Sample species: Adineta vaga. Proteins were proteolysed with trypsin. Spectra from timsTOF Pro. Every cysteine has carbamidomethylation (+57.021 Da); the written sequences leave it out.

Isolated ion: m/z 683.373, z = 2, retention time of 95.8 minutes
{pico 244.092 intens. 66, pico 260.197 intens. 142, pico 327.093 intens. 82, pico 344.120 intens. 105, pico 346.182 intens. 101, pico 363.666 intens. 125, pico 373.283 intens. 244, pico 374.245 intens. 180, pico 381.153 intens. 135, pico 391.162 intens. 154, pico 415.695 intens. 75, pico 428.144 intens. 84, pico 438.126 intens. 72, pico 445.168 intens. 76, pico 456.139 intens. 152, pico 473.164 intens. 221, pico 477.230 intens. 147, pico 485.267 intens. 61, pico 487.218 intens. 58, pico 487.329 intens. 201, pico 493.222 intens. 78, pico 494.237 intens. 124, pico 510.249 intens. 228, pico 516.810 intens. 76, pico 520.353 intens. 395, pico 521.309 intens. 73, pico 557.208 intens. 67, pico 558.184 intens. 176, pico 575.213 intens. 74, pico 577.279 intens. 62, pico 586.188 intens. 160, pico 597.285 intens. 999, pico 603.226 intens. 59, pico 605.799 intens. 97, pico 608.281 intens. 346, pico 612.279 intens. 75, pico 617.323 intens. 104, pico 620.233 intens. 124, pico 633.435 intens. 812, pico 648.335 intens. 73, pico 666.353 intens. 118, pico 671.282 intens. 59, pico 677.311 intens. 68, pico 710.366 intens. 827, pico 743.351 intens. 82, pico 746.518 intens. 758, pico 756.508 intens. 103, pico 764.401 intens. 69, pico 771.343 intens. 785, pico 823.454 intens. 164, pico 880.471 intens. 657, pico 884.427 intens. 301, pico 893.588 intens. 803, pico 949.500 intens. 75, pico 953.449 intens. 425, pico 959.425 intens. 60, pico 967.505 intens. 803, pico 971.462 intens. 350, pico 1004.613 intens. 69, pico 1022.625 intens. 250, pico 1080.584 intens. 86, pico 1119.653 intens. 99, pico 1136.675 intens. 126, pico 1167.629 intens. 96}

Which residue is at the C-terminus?
The residue is lysine (K).

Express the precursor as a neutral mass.
Multiplying (m/z − 1.00728) by 2 gives a neutral mass of 1364.731 Da.

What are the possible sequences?
DNNEFLLFLLK (near certain, 99%)

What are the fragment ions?
633.435: y5+, 893.588: y7+, 746.518: y6+, 520.353: y4+, 1022.625: y8+, 373.283: y3+, 473.164: b4+, 487.329: LLFL internal, 374.245: FLL internal, 391.162: NEF internal, 456.139: b4-NH3+, 260.197: y2+, 1136.675: y9+, 620.233: b5+, 344.120: b3+, 1119.653: y9-NH3+, 327.093: b3-NH3+, 445.168: a4+, 1004.613: y8-H2O+
Likely interfering peptide: AGHDINYLSISGLLSMFGR, charge 3, m/z 684.35; its peaks: 381.153: b4+, 494.237: b5+, 510.249: y4+, 597.285: y5+, 608.281: b6+, 710.366: y6+, 771.343: b7+, 823.454: y7+, 880.471: y8+, 884.427: b8+, 967.505: y9+, 971.462: b9+, 1080.584: y10+, 1167.629: y11+